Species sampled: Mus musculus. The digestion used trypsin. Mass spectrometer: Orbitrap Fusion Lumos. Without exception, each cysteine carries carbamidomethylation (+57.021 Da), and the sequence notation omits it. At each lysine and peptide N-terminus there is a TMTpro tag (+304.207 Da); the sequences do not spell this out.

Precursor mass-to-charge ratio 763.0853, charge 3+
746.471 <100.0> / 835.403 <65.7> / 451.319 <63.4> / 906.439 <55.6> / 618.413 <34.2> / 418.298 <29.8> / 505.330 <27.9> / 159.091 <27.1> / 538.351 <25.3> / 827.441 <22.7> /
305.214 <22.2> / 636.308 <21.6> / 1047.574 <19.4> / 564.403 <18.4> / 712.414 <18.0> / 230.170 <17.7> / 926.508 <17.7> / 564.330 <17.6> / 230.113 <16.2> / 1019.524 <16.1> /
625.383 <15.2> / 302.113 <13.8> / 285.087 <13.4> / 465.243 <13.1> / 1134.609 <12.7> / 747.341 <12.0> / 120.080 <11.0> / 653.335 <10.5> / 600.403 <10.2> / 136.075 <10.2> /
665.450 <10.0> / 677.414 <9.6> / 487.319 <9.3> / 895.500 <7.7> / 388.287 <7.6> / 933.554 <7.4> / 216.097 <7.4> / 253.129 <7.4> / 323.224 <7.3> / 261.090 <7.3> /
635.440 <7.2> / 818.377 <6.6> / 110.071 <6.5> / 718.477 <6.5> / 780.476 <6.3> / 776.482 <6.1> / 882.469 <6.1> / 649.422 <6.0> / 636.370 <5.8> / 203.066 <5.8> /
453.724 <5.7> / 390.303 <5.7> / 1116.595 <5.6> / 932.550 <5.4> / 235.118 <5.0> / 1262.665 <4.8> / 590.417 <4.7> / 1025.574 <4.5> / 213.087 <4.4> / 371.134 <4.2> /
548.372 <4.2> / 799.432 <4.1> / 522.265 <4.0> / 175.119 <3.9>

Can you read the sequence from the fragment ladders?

Neutral mass 2286.234 Da (precursor m/z 763.0853, 3+).

The y series is read from the C-terminus and starts from water plus a proton (19.018):
y1 451.319: +432.301 = K(+304.21)
y2 538.351: +87.032 = S
y3 625.383: +87.032 = S
y4 712.414: +87.031 = S
y5 827.441: +115.027 = D
y6 926.508: +99.067 = V
y7 1025.574: +99.066 = V
Last y -> MH+ (whole peptide): 1261.67 = a gap that this step does not resolve

Here is the b series, read from the N-terminus and starting from a proton (1.007):
b1 418.298: +417.291 = L/I with the terminal +304.21
b2 505.330: +87.032 = S
b3 618.413: +113.083 = L/I
b4 746.471: +128.058 = Q
b5 932.550: +186.079 = W
b6 1047.574: +115.024 = D
b7 1134.609: +87.035 = S
b8 1262.665: +128.056 = Q

This spectrum was matched to ISLQWDSQVVDSSSK, which has a computed mass of 2286.235 Da. The masses do not tell L from I, so that choice is not read from the ladders.

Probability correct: 0.99
Interpreted peaks:
m/z 451.32: y(1)
m/z 538.35: y(2)
m/z 625.38: y(3)
m/z 712.41: y(4)
m/z 827.44: y(5)
m/z 926.51: y(6)
m/z 1025.57: y(7)
m/z 418.30: b(1)
m/z 505.33: b(2)
m/z 618.41: b(3)
m/z 746.47: b(4)
m/z 932.55: b(5)
m/z 1047.57: b(6)
m/z 1134.61: b(7)
m/z 1262.67: b(8)
m/z 487.32: b(2)-H2O
m/z 600.40: b(3)-H2O
m/z 1116.60: b(7)-H2O
m/z 390.30: a(1)
m/z 590.42: a(3)
m/z 718.48: a(4)
m/z 203.07: internal DS
m/z 216.10: internal SQ
m/z 302.11: internal WD
m/z 159.09: imm W
m/z 305.21: intact tag
Probable second peptide in the scan: CGNQAAIMELDDTLK/3 at m/z 763.07, with b(2) 522.27, y(2) 564.40, b(3) 636.31, y(3) 665.45, y(4) 780.48, b(5) 835.40, y(5) 895.50, b(6) 906.44, b(7) 1019.52